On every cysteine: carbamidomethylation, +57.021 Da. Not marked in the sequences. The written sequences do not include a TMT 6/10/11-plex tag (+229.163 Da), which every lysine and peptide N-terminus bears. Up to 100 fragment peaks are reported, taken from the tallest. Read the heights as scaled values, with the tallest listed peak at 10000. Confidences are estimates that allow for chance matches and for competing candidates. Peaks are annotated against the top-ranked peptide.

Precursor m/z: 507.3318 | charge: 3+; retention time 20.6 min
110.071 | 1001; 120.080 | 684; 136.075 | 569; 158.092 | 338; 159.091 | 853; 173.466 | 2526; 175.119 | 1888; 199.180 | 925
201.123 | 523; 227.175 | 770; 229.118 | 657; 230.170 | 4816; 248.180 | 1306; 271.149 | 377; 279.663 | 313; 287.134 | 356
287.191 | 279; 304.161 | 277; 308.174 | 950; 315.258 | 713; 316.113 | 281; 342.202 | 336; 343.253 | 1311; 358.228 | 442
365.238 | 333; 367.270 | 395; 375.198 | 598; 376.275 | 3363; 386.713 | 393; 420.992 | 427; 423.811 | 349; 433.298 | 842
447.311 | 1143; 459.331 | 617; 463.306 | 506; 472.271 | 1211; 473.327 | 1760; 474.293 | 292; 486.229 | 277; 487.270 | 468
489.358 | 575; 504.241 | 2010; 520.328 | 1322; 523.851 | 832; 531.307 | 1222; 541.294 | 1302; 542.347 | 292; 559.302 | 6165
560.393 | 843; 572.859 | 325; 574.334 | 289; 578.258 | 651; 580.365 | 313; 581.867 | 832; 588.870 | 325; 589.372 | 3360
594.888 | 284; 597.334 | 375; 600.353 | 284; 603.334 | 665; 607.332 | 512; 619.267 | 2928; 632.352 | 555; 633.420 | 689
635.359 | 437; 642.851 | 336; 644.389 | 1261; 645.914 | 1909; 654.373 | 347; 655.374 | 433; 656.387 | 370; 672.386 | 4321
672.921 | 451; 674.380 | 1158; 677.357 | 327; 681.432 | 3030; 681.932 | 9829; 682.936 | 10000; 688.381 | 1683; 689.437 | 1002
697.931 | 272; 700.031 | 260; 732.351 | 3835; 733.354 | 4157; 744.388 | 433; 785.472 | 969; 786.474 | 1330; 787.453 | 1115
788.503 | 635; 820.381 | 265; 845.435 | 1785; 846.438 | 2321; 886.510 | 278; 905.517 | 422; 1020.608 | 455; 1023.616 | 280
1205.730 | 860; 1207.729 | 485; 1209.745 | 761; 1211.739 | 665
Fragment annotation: 376.28: y1, 367.27: y2++, 423.81: y3++, 459.33: y4++, 523.85: y5++, 589.37: y6++, 343.25: b1, 474.29: b2, 603.33: b3, 787.45: b5, 572.86: b6++, 580.37: y6-H2O++, 315.26: a1, 230.17: whole tag
Candidate: IMEAIKK [fairly confident]
Modified residues: only the fixed ones
Mass error: -2.7 ppm
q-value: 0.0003
Species: Chaetomium thermophilum
Measured neutral mass: 1518.974 Da
Order not fixed by the main ion series: none
Probably mixed in: GANSLILDEAER, 3+, precursor 506.28. Ions: 175.12: y1, 304.16: y2, 358.23: b2, 375.20: y3, 472.27: b3, 504.24: y4, 559.30: b4, 619.27: y5, 672.39: b5, 732.35: y6, 785.47: b6, 845.44: y7

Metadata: The sample was prepared from Thermochaetoides thermophila. Proteins were proteolysed with trypsin. Recorded with HCD fragmentation (instrument: Q Exactive Plus).